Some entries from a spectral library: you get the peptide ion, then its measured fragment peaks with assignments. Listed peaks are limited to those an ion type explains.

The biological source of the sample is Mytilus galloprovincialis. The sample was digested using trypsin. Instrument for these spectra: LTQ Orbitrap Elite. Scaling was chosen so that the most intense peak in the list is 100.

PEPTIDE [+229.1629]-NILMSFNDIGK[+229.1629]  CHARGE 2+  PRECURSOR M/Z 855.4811
120.080, 5.9 "F immonium"
230.169, 100.0 "whole tag"
316.216, 26.1 "a1"
344.211, 94.4 "b1"
376.273, 14.2 "y1"
377.143, 3.9 "FND internal"
429.299, 43.4 "a2"
433.294, 32.1 "y2"
457.293, 53.5 "b2"
464.174, 4.4 "SFND internal"
542.383, 7.3 "a3"
546.377, 25.0 "y3"
570.377, 51.5 "b3"
661.404, 6.8 "y4"
673.423, 2.9 "a4"
701.417, 22.5 "b4"
758.420, 2.7 "y5-NH3"
760.455, 3.3 "a5"
770.438, 3.7 "b5-H2O"
775.446, 9.1 "y5"
788.448, 12.9 "b5"
907.516, 5.1 "a6"
917.498, 2.3 "b6-H2O"
922.511, 7.1 "y6"
935.515, 3.1 "b6"
1009.545, 10.3 "y7"
1049.552, 2.6 "b7"
1140.579, 6.7 "y8"
1147.555, 3.7 "b8-NH3"
1164.581, 15.7 "b8"
1253.664, 4.0 "y9"
Estimated confidence: high